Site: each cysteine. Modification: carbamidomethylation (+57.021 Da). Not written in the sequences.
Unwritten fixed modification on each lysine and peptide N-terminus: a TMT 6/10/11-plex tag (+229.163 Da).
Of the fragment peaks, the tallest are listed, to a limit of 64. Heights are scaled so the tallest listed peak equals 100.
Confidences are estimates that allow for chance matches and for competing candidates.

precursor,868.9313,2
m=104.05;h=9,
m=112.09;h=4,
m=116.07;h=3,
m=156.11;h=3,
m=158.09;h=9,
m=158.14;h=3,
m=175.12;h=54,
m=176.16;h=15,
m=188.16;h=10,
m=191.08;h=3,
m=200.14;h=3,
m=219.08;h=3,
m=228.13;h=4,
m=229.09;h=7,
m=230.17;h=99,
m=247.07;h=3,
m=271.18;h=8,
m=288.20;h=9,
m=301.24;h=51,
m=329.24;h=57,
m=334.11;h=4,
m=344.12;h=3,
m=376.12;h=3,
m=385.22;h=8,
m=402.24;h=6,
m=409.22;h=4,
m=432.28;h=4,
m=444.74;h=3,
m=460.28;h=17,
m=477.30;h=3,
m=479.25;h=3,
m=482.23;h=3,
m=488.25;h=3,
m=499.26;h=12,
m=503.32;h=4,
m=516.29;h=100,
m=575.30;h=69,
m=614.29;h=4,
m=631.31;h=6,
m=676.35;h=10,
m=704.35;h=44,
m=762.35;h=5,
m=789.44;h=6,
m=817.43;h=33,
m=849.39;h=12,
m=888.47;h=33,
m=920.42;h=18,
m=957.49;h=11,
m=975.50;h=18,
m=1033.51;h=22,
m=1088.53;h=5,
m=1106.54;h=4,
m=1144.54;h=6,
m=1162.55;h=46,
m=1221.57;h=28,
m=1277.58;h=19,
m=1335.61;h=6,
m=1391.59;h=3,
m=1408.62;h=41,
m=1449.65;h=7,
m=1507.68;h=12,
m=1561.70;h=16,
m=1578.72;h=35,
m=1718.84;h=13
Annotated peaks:
y1 175.12
y2 288.20
y3 402.24
y4 516.29
y5 631.31
y6 762.35
y7 849.39
y8 920.42
y9 1033.51
y10 1162.55
y11 1277.58
y12 1408.62
b1 329.24
b2 460.28
b3 575.30
b4 704.35
b5 817.43
b6 888.47
b7 975.50
b8 1106.54
b9 1221.57
b10 1335.61
b11 1449.65
y1-NH3 158.09
y2-NH3 271.18
y3-NH3 385.22
y4-NH3 499.26
y5-NH3 614.29
y10-H2O 1144.54
y12-NH3 1391.59
b7-H2O 957.49
b8-H2O 1088.53
a1 301.24
a2 432.28
a4 676.35
a5 789.44
int. SM-CO 191.08
int. NI-CO 200.14
int. SM 219.08
int. NI 228.13
int. NN 229.09
int. MD 247.07
int. SMD 334.11
int. DNN 344.12
int. MDE 376.12
M immonium 104.05
R-NH3 immonium 112.09
intact tag 230.17
ID: VMDELASMDNNIR
Assignment confidence: 99%
Mods: only the fixed ones | Precursor error: +2.6 ppm | Intensity explained: 88% | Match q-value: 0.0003 | Protein: Tektin (NEMVEDRAFT_v1g229523, A7S6M2) | Residues: 265-277

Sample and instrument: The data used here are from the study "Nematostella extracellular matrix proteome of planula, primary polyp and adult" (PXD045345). Organism: Nematostella vectensis. Sample conditions: material: decellularized mesoglea (extracellular matrix). Digestion of the proteins employed trypsin. Instrument used: Q Exactive.